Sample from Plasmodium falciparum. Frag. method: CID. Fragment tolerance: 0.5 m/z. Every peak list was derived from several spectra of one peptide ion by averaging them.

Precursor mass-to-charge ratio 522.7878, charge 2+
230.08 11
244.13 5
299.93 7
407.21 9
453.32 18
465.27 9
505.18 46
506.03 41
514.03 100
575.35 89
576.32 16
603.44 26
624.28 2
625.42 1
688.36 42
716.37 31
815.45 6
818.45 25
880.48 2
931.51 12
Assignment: INEISINNK
Conf.: 90%
Calculated mass: 1043.5611 Da
Matched intensity: 57%
Bond coverage: 3 of 8
Protein: Aminopeptidase N (M1AAP, O96935)
Protein positions: 253-261
Protein's organism: Plasmodium falciparum
Order not fixed by the main ion series: N2-E3, S5-K9
Peak identities:
244.13,y2-NH3+
453.32,b4-NH3+
514.03,precursor-H2O++
575.35,y5+
576.32,y5+ isotope
688.36,y6+
880.48,b8-H2O+
931.51,y8+